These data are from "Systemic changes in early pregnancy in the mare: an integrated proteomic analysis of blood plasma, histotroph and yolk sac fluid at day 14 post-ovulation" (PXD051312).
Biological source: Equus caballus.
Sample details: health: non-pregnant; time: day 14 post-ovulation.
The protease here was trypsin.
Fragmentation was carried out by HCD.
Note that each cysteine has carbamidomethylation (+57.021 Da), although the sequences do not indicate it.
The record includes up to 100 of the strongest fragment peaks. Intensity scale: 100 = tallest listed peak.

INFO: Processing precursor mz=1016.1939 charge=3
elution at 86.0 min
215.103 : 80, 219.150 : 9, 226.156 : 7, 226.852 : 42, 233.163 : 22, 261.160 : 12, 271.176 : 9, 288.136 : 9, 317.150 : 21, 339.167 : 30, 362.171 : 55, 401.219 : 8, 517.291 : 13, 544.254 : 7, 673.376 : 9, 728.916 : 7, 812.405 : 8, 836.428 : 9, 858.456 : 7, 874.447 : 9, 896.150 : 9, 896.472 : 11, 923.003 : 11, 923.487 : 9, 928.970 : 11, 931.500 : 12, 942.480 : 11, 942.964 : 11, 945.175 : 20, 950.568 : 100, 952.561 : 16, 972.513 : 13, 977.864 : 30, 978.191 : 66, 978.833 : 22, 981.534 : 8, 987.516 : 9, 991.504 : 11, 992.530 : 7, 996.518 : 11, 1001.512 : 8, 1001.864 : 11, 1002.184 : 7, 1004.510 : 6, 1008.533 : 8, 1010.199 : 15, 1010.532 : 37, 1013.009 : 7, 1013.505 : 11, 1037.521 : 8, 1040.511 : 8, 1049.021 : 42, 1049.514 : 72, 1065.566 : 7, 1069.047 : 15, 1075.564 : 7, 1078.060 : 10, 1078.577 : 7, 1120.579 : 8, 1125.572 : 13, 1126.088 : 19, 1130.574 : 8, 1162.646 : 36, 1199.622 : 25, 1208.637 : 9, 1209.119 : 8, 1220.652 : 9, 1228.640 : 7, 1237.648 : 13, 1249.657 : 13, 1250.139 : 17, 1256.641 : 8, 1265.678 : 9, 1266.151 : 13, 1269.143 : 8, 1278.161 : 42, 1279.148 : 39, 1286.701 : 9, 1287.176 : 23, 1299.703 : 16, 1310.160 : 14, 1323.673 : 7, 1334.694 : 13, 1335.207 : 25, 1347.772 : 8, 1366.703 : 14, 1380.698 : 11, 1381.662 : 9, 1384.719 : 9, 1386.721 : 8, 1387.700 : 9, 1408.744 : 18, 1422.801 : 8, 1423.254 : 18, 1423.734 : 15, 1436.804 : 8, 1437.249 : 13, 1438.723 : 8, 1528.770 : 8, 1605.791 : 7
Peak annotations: 950.568 y8; 1162.646 y10; 1299.703 y11; 931.500 y15^2; 215.103 b2; 362.171 b3; 874.447 b14^2; 942.964 b15^2; 991.504 b16^2; 1049.021 b17^2; 1323.673 b22^2; 271.176 y2-NH3; 923.003 y15-NH3^2; 987.516 y16-NH3^2; 1069.047 y17-NH3^2; 1125.572 y18-NH3^2; 1249.657 y20-NH3^2; 1278.161 y21-NH3^2; 1334.694 y22-NH3^2; 1040.511 b17-NH3^2; 1010.199 prec-H2O^3; 1010.532 prec-NH3^3; 1049.514 b17^2+i; 1335.207 y22-NH3^2+i
ID: DVFLGTFLYEYSRRHPDYSVSLLLR
Confidence in the match: 90%
Mods: none
Calculated mass: 3045.5712 Da
Cleavages seen: 8 of 24
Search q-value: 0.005
From protein: Albumin (ALB, P35747)
Protein positions: 347-371
Organism: Equus caballus